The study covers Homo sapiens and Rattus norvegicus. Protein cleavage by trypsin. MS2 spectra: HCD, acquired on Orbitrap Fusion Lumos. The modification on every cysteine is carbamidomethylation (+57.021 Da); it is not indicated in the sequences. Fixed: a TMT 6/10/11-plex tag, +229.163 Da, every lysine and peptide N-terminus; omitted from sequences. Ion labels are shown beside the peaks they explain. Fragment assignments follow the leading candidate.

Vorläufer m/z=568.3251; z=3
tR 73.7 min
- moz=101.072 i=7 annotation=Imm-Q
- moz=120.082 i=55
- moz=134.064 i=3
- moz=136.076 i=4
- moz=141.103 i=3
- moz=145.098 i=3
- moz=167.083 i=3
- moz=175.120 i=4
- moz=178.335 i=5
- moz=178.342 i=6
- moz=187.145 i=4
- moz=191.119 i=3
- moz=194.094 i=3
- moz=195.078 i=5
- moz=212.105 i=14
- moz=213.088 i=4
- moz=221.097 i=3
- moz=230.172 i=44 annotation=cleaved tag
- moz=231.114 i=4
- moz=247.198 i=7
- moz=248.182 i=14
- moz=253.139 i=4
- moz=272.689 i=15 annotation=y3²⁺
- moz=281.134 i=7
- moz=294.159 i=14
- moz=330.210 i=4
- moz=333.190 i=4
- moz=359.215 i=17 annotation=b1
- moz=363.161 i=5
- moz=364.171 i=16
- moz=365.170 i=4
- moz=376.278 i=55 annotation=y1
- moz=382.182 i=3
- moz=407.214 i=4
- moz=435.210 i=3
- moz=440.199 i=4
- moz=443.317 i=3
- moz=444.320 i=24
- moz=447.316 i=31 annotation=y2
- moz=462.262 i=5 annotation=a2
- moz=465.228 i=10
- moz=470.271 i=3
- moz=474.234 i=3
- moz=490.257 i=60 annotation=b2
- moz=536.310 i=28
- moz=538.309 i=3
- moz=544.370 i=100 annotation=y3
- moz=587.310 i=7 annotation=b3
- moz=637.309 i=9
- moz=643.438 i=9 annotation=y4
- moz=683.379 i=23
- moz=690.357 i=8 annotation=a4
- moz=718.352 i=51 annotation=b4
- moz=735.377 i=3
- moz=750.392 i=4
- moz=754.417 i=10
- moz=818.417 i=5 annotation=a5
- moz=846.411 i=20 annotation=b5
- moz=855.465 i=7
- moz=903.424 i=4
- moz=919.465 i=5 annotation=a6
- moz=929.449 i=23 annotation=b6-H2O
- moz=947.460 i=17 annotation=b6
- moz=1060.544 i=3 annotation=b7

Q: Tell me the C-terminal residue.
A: K (lysine).

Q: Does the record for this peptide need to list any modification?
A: Modifications to report: none.

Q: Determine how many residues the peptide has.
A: It has 11 residues.

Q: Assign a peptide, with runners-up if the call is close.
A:
1) EMPMQTLVPAK [0.99]

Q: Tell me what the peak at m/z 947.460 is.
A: The ion at m/z 947.460 is b6, corresponding to the first 6 residues (EMPMQT), charge 1+.

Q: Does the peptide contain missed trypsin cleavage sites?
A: Count: 0.

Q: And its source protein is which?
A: Prosaposin (PSAP, P07602, Homo sapiens), residues 276 to 286.